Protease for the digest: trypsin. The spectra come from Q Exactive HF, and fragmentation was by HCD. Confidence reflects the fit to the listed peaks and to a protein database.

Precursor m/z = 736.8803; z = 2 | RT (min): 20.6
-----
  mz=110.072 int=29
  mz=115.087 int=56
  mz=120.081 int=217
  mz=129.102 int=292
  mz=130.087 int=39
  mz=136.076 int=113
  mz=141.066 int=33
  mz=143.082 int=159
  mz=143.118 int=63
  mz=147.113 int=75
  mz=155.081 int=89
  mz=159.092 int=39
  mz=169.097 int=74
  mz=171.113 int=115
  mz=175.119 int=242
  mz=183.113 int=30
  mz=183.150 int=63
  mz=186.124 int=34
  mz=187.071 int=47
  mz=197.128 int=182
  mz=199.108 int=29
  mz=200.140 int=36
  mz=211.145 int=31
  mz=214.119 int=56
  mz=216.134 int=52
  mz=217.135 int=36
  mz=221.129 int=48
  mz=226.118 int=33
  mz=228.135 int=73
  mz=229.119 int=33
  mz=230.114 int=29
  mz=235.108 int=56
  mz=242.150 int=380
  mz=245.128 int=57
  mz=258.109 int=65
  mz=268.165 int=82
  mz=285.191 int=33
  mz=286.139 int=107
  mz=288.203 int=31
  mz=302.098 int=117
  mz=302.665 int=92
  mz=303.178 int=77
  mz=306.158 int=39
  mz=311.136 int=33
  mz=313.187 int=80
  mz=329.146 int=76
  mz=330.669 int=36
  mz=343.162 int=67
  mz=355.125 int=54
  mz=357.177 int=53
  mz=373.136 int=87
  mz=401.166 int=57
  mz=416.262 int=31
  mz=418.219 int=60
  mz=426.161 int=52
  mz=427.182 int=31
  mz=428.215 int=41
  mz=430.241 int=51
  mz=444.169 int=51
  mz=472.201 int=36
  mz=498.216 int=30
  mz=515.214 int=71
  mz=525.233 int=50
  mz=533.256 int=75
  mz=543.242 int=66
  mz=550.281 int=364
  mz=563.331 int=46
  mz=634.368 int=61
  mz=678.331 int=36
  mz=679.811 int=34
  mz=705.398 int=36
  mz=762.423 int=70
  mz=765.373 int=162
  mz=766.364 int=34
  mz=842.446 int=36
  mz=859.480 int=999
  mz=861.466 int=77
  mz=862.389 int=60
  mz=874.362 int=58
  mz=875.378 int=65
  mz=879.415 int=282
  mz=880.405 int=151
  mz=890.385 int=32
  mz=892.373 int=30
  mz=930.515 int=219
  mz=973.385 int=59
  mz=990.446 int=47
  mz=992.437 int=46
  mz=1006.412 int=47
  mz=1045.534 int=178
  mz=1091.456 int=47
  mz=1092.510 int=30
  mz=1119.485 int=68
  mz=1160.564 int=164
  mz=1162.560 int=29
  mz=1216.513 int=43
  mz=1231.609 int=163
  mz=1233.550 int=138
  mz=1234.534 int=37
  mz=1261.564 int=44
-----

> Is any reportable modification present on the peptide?
No reportable modification.

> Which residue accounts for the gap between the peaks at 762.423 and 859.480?
Delta = 97.057; match: proline (P) (residue mass 97.053).

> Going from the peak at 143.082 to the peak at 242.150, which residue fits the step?
The residue matching the gap of 99.068 is valine (V), residue mass 99.068.

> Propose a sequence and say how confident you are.
  AAVADDAPGAAFLGAR (confidence 99%)

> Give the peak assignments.
115.087 a_2+, 120.081 immonium F, 143.082 b_2+, 175.119 y_1+, 226.118 int(APG), 242.150 b_3+, 285.191 a_4+, 286.139 int(VAD), 302.098 int(ADD), 303.178 y_3+, 313.187 b_4+, 357.177 int(AVAD), 373.136 int(ADDA), 401.166 int(VADD), 416.262 y_4+, 428.215 b_5+, 430.241 y_9++, 525.233 b_6-H2O+, 543.242 b_6+, 563.331 y_5+, 634.368 y_6+, 705.398 y_7+, 762.423 y_8+, 842.446 y_9-NH3+, 859.480 y_9+, 930.515 y_10+, 1045.534 y_11+, 1160.564 y_12+, 1231.609 y_13+